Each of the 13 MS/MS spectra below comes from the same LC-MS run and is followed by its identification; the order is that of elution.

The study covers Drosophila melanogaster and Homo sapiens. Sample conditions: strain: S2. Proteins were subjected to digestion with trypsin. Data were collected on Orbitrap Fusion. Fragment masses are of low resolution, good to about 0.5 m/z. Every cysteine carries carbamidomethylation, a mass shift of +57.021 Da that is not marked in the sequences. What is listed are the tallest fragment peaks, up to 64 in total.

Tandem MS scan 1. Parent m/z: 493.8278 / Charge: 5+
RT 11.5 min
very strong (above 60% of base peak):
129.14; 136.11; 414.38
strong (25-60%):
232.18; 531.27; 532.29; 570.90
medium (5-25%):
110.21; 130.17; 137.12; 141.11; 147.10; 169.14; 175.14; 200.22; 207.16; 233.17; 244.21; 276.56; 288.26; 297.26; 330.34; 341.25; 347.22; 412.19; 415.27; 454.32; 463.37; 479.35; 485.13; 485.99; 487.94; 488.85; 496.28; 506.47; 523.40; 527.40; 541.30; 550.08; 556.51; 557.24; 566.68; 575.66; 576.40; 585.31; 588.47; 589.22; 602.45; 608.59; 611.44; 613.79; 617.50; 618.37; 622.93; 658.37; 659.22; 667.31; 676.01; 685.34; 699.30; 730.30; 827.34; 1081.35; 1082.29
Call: EYHPHSSSSSYAAAYPAKPSN(+0.98)GR, probability 95%
Bonds covered: 11 of 22
Fragment ions: 110.21 [imm H] | 136.11 [imm Y] | 175.14 [y1] | 232.18 [y2] | 347.22 [y3] | 412.19 [b3-H2O] | 414.38 [y8++] | 463.37 [b8++] | 527.40 [b4] | 531.27 [y5] | 602.45 [y12++] | 622.93 [b11-H2O++] | 658.37 [b12-H2O++] | 659.22 [y6] | 667.31 [b12++] | 730.30 [y7] | 827.34 [y8] | 1081.35 [b10-H2O] | 1082.29 [b10-H2O isotope]

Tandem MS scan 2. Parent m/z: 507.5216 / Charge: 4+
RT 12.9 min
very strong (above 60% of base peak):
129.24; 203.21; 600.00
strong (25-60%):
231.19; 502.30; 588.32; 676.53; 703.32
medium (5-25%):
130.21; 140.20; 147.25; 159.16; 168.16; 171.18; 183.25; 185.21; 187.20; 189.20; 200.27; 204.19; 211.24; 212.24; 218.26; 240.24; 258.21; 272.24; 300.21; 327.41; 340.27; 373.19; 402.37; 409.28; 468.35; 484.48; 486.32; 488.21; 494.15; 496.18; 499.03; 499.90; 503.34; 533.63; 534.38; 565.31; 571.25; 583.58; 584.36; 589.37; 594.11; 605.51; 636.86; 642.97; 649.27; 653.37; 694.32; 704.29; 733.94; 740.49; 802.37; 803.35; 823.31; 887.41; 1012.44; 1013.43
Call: TESTEKPNKPLVN(+0.98)GEAIAK, probability 95%
Bonds covered: 11 of 18
Fragment ions: 129.24 [y1-H2O] | 147.25 [y1] | 200.27 [y2-H2O] | 203.21 [a2] | 218.26 [y2] | 231.19 [b2] | 300.21 [b3-H2O] | 402.37 [y4] | 588.32 [y6] | 589.37 [y6 isotope] | 600.00 [y17+++] | 642.97 [y18+++] | 676.53 [y13++] | 703.32 [y7] | 704.29 [y7 isotope] | 802.37 [y8] | 803.35 [y8 isotope] | 887.41 [b8] | 1012.44 [y10] | 1013.43 [y10 isotope]

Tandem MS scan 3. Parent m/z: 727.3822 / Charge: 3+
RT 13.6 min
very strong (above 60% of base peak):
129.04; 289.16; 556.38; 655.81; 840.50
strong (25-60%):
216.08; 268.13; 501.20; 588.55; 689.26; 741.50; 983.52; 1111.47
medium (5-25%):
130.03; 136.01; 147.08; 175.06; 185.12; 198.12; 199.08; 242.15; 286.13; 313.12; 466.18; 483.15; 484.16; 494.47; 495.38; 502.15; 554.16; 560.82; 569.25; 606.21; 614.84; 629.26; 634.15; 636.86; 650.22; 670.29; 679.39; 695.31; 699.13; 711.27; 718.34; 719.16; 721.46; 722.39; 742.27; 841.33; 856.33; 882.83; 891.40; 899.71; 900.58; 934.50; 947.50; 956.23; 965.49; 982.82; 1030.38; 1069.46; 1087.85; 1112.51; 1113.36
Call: SKPSTPTPSSVPSAGAVKPN(+0.98)NR, probability 90%; alternatively SKPSTPTPSSVPSAGAVKPNN(+0.98)R, probability 10%
The peaks do not settle the modification site.
Bonds covered: 9 of 21
Fragment ions for the leading candidate: 175.06 [y1] | 198.12 [b2-H2O] | 199.08 [b2-NH3] | 216.08 [b2] | 289.16 [y2] | 313.12 [b3] | 483.15 [b5-H2O or y4-H2O] | 484.16 [b5-NH3 or y4-NH3] | 501.20 [y4 or b5] | 556.38 [y11++] | 560.82 [y17+++ or b18+++] | 629.26 [y5] | 655.81 [y20+++] | 721.46 [parent-H2O+++] | 741.50 [y15++] | 840.50 [y17++ or b18++] | 856.33 [y8] | 891.40 [y18++] | 934.50 [y19++] | 982.82 [y20++] | 1069.46 [b11] | 1111.47 [y11] | 1112.51 [y11 isotope]

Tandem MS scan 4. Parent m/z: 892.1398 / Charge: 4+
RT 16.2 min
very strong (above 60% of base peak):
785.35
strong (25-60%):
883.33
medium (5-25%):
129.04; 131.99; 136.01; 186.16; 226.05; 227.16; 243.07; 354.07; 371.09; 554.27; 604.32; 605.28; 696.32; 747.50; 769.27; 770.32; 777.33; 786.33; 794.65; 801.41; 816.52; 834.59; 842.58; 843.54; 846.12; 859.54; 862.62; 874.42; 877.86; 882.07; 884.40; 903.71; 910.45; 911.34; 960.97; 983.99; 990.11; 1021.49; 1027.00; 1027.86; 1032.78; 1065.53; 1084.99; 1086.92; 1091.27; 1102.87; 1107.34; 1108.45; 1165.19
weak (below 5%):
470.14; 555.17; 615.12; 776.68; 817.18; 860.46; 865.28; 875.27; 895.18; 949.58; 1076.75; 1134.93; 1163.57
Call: NQQVQSYNYNSANSFGMHSYHPQGNHMNPGR as its M+1 isotope, probability 90%
Bonds covered: 7 of 30
Fragment ions: 136.01 [imm Y] | 186.16 [b3++] | 226.05 [b2-NH3] | 243.07 [b2] | 354.07 [b3-NH3] | 371.09 [b3] | 470.14 [b4] | 554.27 [y10++] | 865.28 [y8-NH3] | 882.07 [y15++ or y8] | 910.45 [y16++] | 983.99 [y17++] | 1163.57 [y21++]

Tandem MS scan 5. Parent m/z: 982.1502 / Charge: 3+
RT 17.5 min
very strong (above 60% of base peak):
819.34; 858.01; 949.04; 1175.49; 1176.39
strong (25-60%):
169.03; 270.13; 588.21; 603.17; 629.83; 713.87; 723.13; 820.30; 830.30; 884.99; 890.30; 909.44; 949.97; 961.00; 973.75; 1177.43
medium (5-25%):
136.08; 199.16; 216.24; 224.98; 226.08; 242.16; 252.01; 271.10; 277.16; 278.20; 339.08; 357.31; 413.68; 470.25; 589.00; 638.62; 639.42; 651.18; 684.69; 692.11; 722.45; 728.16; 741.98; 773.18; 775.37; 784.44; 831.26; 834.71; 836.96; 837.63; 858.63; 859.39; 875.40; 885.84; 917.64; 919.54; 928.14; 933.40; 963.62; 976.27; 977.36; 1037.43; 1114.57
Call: IYNSSGAHPSTSPSLPATPTSAPSTAQTSK as its M+1 isotope, probability 90%
Bonds covered: 8 of 29
Fragment ions: 136.08 [imm Y] | 277.16 [b2] | 588.21 [y12++] | 723.13 [y15++] | 819.34 [y8] | 820.30 [y8 isotope] | 830.30 [b8] | 831.26 [b8 isotope] | 884.99 [b18++] | 890.30 [y9] | 933.40 [b19++] | 977.36 [y10] | 1175.49 [y12]

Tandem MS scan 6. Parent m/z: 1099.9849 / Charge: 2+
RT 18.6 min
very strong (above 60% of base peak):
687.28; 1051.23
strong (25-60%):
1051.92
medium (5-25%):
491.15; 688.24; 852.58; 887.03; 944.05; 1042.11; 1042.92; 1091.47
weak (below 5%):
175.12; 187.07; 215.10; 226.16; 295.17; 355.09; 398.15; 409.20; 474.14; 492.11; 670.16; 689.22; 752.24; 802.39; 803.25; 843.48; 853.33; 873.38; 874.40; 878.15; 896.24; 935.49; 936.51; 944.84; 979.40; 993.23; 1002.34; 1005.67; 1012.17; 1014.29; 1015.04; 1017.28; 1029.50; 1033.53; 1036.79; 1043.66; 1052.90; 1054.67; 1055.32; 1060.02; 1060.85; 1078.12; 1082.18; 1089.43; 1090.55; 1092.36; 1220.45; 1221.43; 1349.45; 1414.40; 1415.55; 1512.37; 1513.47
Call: TINS(+79.97)PKEEMSEADPVSTQR, probability 98%
Bonds covered: 9 of 18
Fragment ions: 175.12 [y1] | 187.07 [a2] | 215.10 [b2] | 398.15 [b4-H3PO4] | 491.15 [y4] | 492.11 [y4 isotope] | 687.28 [y6] | 688.24 [y6 isotope] | 752.24 [b7-H3PO4] | 802.39 [y7] | 803.25 [y7 isotope] | 852.58 [y15++] | 873.38 [y8] | 874.40 [y8 isotope] | 887.03 [y16-H3PO4++] | 944.05 [y17-H3PO4++] | 979.40 [b8] | 1051.23 [parent-H3PO4++] | 1089.43 [y10] | 1090.55 [y10 isotope] | 1220.45 [y11] | 1221.43 [y11 isotope]

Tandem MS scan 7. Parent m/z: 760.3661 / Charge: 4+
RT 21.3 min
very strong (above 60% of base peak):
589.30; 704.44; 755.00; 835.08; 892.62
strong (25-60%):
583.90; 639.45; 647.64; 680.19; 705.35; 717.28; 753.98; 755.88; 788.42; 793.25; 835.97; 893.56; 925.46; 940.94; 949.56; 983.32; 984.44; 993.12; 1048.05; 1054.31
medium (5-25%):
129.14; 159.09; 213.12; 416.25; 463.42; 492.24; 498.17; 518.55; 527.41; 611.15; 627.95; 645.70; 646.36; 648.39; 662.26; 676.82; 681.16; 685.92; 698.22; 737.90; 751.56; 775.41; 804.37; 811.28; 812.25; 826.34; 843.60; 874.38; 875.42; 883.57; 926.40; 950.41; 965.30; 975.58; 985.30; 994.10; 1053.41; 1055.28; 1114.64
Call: ECAHLSLN(+0.98)GASNDCTLQLQHAATELRK, probability 95%
Bonds covered: 18 of 26
Fragment ions: 416.25 [y3] | 463.42 [y8++ or b8++] | 492.24 [b9++] | 498.17 [b4] | 583.90 [y10++] | 611.15 [b5] | 646.36 [y5] | 676.82 [b13-H2O++] | 680.19 [b6-H2O] | 681.16 [b6-H2O isotope] | 685.92 [b13++ or y18+++] | 698.22 [b6] | 704.44 [y12++] | 717.28 [y6] | 755.00 [y13++] | 788.42 [y7] | 793.25 [b7-H2O] | 811.28 [b7] | 835.08 [y14++] | 883.57 [y15-H2O++] | 892.62 [y15++] | 925.46 [y8] | 949.56 [y16++] | 965.30 [b9-H2O] | 983.32 [b9] | 993.12 [y17++] | 1053.41 [y9] | 1054.31 [b10] | 1055.28 [b10 isotope] | 1114.64 [y20++]

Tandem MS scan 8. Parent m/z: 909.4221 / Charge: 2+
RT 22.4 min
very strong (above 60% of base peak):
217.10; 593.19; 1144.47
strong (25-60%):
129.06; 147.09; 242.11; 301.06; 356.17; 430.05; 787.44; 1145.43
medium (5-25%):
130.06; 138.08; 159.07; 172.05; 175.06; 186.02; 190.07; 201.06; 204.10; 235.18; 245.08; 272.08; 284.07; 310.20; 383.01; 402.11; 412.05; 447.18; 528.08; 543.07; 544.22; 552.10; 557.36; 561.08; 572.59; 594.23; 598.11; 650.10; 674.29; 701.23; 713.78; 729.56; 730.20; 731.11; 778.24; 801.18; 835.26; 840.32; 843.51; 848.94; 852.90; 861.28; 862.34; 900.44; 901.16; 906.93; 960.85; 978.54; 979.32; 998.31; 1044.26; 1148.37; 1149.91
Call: MIN(+0.98)GQEPSVMHPWYK, probability 98%
Bonds covered: 7 of 14
Fragment ions: 129.06 [y1-H2O] | 147.09 [y1] | 159.07 [imm W] | 217.10 [a2] | 245.08 [b2] | 310.20 [y2] | 528.08 [b5-NH3] | 593.19 [y4] | 594.23 [y4 isotope] | 674.29 [b6] | 730.20 [y5] | 787.44 [y13++] | 840.32 [b8-H2O] | 861.28 [y6] | 900.44 [parent-H2O++] | 1144.47 [y9] | 1145.43 [y9 isotope]

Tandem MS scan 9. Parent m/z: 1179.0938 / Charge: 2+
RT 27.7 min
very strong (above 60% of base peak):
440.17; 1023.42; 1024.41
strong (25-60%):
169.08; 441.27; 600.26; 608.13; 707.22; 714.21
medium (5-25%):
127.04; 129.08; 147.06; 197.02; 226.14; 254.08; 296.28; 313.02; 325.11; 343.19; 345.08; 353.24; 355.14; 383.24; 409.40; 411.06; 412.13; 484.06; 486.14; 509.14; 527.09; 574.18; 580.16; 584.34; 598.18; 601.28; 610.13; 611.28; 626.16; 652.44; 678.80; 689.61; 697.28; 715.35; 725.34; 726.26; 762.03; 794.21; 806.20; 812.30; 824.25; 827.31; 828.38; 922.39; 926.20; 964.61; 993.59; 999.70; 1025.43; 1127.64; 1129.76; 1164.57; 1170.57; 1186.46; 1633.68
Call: SN(+0.98)GLGPVVSGSTNYPVINCPPVK, probability 90%
Bonds covered: 13 of 22
Fragment ions: 147.06 [y1] | 325.11 [y3-H2O] | 343.19 [y3] | 345.08 [a4] | 412.13 [b5-H2O] | 440.17 [y4] | 441.27 [y4 isotope] | 509.14 [b6-H2O] | 527.09 [b6] | 598.18 [a7] | 600.26 [y5] | 601.28 [y5 isotope] | 608.13 [b7-H2O] | 626.16 [b7] | 697.28 [a8] | 707.22 [b8-H2O] | 714.21 [y6] | 715.35 [y6 isotope] | 725.34 [b8] | 794.21 [b9-H2O] | 812.30 [b9] | 827.31 [y7] | 828.38 [y7 isotope] | 964.61 [y18++] | 1023.42 [y9] | 1186.46 [y10]

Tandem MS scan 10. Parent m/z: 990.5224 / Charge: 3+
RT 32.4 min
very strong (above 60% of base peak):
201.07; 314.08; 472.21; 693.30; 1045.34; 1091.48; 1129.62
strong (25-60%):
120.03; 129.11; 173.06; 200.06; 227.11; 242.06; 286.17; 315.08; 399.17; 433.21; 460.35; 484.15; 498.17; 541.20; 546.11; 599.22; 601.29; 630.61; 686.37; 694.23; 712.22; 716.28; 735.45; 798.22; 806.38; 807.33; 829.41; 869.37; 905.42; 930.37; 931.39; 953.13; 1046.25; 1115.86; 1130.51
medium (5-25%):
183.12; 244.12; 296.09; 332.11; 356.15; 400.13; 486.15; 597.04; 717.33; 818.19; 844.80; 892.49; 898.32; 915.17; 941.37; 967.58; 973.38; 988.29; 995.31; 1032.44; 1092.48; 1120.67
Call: EAILN(+0.98)GLPEEKENAAQGLGEVIFLTNAK, probability 90%
Bonds covered: 10 of 27
Fragment ions: 120.03 [imm F] | 129.11 [y1-H2O] | 173.06 [a2] | 200.06 [y2-H2O] | 201.07 [b2] | 286.17 [a3] | 296.09 [b3-H2O] | 314.08 [b3] | 332.11 [y3] | 433.21 [y4] | 546.11 [y5 or y10++] | 599.22 [b6] | 693.30 [y6] | 712.22 [b7] | 806.38 [y7] | 807.33 [y7 isotope] | 905.42 [y8] | 1091.48 [y10] | 1092.48 [y10 isotope] | 1120.67 [y21-H2O++] | 1129.62 [y21++]

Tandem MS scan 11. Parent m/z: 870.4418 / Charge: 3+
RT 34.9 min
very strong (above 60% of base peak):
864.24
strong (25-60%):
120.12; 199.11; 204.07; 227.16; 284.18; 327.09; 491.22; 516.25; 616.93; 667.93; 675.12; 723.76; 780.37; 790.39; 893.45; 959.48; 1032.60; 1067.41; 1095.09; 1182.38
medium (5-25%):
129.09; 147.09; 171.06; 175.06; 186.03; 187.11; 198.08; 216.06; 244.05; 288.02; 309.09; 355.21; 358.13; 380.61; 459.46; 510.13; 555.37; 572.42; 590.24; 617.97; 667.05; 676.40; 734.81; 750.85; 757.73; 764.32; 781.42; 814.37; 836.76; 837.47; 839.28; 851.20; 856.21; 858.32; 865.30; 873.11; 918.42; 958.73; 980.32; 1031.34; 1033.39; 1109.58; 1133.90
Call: QSQSNFMLIIITHDENFVSSLGK as its M+1 isotope, probability 99%
Bonds covered: 15 of 22
Fragment ions: 120.12 [imm F] | 129.09 [y1-H2O] | 147.09 [y1] | 186.03 [y2-H2O] | 187.11 [y2-NH3] | 198.08 [b2-H2O] | 199.11 [b2-NH3] | 204.07 [y2] | 216.06 [b2] | 327.09 [b3-NH3] | 491.22 [y5] | 590.24 [y6] | 616.93 [y11++] | 723.76 [y13++] | 757.73 [b13++] | 780.37 [y14++] | 836.76 [y15++] | 851.20 [y8] | 864.24 [parent-H2O+++] | 893.45 [y16++] | 918.42 [b8-H2O] | 959.48 [y17++] | 980.32 [y9] | 1032.60 [y18++]

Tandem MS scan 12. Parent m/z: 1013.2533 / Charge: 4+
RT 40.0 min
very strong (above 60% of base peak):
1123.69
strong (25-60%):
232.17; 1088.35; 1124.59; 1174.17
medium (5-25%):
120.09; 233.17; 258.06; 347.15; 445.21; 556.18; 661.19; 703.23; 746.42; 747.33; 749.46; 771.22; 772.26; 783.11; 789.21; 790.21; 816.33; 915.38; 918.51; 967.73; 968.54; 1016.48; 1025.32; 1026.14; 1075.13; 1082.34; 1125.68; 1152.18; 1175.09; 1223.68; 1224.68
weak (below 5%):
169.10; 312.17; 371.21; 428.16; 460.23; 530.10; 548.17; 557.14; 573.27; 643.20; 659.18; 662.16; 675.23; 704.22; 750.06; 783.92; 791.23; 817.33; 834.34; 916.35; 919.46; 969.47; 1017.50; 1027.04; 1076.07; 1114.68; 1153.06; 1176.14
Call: GCGSADLQPCLGQFLVTPVDVTSRPSSCLINFLLN(+0.98)GR, probability 90%
Bonds covered: 13 of 36
Fragment ions: 120.09 [imm F] | 232.17 [y2] | 347.15 [y3] | 460.23 [y4] | 530.10 [b6-H2O] | 548.17 [b6] | 556.18 [y5-NH3] | 557.14 [y5-NH3 isotope] | 573.27 [y5] | 643.20 [b7-H2O] | 661.19 [b7] | 662.16 [b7 isotope] | 703.23 [y6-NH3] | 704.22 [y6-NH3 isotope] | 746.42 [y13++ or b14++] | 749.46 [y20+++] | 771.22 [b8-H2O] | 789.21 [b8] | 790.21 [b8 isotope] | 834.34 [y7] | 918.51 [y16++] | 1075.13 [y19++] | 1088.35 [y29+++] | 1123.69 [y20++] | 1174.17 [y21++] | 1223.68 [y22++]

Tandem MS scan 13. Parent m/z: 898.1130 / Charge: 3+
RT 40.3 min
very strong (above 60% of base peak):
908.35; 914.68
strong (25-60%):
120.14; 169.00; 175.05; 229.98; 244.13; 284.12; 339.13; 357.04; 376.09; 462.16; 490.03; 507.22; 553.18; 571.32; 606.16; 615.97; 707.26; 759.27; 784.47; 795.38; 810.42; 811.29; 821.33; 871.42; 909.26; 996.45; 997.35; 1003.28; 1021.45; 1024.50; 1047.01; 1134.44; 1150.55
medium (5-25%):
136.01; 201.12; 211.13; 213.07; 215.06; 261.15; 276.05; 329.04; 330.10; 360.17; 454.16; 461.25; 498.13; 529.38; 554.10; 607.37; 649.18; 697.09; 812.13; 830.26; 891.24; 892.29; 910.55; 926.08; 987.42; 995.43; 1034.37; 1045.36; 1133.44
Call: N(+0.98)GTTPVSNVFDPLQAEISNTVFANR, probability 95%
Bonds covered: 13 of 24
Fragment ions: 120.14 [imm F] | 175.05 [y1] | 357.04 [b4-H2O] | 360.17 [y3] | 454.16 [b5-H2O] | 507.22 [y4] | 553.18 [b6-H2O] | 571.32 [b6] | 606.16 [y5] | 615.97 [b12++] | 707.26 [y6] | 821.33 [y7] | 871.42 [b9] | 892.29 [parent-H2O+++] | 908.35 [y8] | 909.26 [y8 isotope] | 1021.45 [y9] | 1133.44 [b11] | 1150.55 [y10]